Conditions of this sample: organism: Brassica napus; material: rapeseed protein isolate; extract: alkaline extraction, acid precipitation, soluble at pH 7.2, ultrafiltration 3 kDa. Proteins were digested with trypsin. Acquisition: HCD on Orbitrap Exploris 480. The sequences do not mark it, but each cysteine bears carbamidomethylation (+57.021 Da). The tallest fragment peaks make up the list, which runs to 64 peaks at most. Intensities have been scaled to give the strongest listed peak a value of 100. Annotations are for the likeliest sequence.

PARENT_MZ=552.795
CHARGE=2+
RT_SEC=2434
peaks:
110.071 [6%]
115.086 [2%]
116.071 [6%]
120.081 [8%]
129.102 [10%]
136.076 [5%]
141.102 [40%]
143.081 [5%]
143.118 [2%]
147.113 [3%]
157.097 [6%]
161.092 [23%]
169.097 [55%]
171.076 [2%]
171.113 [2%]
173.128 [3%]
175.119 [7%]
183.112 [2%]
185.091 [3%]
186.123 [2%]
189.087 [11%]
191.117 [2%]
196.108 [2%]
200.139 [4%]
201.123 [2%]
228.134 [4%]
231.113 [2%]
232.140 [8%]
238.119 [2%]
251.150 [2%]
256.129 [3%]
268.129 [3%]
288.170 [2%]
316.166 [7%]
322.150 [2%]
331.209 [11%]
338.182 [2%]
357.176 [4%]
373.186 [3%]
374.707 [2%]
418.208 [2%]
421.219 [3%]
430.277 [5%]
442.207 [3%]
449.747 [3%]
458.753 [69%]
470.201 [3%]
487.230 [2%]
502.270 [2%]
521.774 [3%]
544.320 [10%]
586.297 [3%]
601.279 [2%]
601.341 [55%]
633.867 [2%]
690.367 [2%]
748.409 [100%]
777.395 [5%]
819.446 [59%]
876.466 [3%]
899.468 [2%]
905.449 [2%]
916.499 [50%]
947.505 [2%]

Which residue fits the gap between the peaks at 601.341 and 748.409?
The gap is 147.068, which matches phenylalanine (F), residue mass 147.068.

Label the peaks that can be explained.
175.119 y1
232.140 y2
331.209 y3
430.277 y4
544.320 y5
601.341 y6
748.409 y7
374.707 y7^2
819.446 y8
916.499 y9
458.753 y9^2
502.270 y10^2
189.087 b2
357.176 b4
899.468 y9-17
171.076 b2-18
268.129 b3-18
161.092 a2
129.102 internal-VG-28
141.102 internal-PA-28
157.097 internal-VG
169.097 internal-PA
185.091 internal-SP
238.119 internal-SPA-18
256.129 internal-SPA
316.166 internal-PAF
373.186 internal-PAFG
418.208 internal-FGNV
487.230 internal-PAFGN
586.297 internal-PAFGNV
120.081 imm(F)

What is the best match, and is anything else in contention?
TSPAFGNVVGR
Posterior probability: 99%

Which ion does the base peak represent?
m/z 748.409 = y7; the last 7 residues (FGNVVGR), charge 1+.

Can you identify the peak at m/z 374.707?
At m/z 374.707: y7^2, corresponding to the last 7 residues (FGNVVGR), charge 2+.

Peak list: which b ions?
b2 and b4.

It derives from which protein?
Jacalin-type lectin domain-containing protein (HID58_028437, A0ABQ8CA96, Brassica napus), residues 277 to 287 (shared; other genes: 11).